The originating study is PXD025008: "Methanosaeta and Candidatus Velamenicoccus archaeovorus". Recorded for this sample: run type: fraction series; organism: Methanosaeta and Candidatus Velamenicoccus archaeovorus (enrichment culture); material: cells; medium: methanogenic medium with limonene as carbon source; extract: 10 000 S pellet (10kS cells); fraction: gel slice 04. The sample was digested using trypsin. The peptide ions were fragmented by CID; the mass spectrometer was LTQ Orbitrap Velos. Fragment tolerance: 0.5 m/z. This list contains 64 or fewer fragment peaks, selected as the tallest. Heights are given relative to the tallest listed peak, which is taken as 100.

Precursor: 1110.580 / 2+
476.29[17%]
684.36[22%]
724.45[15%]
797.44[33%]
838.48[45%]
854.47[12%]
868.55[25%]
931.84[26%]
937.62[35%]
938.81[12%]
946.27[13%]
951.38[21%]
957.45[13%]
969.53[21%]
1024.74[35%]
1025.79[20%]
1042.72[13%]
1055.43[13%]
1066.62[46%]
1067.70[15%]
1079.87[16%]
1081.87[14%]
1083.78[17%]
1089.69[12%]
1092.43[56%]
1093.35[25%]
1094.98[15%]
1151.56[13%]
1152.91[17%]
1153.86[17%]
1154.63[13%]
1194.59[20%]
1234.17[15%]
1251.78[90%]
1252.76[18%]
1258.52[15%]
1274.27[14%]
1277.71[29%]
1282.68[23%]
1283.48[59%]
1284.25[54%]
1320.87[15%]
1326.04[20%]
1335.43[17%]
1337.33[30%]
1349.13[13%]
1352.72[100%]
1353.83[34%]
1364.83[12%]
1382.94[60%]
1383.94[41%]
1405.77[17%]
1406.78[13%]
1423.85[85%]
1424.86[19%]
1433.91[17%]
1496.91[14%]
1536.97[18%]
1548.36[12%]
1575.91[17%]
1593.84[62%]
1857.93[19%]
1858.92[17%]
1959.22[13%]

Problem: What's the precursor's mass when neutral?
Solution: With 1.00728 as the proton mass, (m/z − 1.00728) × 2 = 2219.145 Da.

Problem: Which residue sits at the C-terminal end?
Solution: It is arginine (R).

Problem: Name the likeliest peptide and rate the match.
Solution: {"IAEEALGLATGQEVNTFLTSR": "confident, 99%"}

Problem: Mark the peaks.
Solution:
476.29 → y4
724.45 → y6
838.48 → y7
937.62 → y8
1066.62 → y9
1194.59 → y10
1251.78 → y11
1352.72 → y12
1423.85 → y13
1536.97 → y14
1593.84 → y15
684.36 → b7
797.44 → b8
868.55 → b9
969.53 → b10
1382.94 → b14
1496.91 → b15
1857.93 → b18
1405.77 → y13-18
1575.91 → y15-18
1364.83 → b14-18
938.81 → y8 13C
1067.70 → y9 13C
1252.76 → y11 13C
1353.83 → y12 13C
1383.94 → b14 13C
1424.86 → y13 13C
1858.92 → b18 13C